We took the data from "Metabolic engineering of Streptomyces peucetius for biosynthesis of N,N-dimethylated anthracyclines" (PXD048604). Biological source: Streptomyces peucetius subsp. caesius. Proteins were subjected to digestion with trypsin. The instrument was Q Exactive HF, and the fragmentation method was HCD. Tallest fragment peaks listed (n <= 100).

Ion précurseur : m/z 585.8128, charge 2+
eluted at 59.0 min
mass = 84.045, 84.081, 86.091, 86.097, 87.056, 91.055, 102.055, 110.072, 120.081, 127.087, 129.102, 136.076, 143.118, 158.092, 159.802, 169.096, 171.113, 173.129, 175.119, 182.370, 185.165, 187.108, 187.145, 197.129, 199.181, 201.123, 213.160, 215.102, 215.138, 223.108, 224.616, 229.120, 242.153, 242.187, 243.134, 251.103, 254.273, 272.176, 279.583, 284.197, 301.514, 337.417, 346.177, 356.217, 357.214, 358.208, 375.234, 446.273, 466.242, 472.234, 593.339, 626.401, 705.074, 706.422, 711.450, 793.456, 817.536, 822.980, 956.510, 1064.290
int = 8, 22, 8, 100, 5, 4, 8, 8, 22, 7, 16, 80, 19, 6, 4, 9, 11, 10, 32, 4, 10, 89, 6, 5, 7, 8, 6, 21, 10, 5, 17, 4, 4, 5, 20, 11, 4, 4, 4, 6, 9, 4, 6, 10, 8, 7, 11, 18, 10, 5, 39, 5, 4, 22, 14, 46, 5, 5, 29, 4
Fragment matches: y1 +R 175.119; y3 +TV 375.234; y4 +A 446.273; y5 +F 593.339; y6 +L 706.422; y7 +S 793.456; y8 +Y 956.510; b2 +DV 215.102; y1-NH3 158.092; y3-NH3 358.208; a2 187.108; SL-CO internal 173.129; SL internal 201.123; YS-CO internal 223.108; YS internal 251.103; immonium L/I 86.097; immonium F 120.081; immonium Y 136.076
First choice: DVYSLFATVR
Estimated probability: 99%
PTMs: none
Monoisotopic mass: 1169.6081 Da
Precursor error: +2.5 ppm
Share of listed intensity explained: 62%
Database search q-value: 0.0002
Source protein: MarP family serine protease (OGH68_20065, A0ABY6IHV7)
Species: Streptomyces peucetius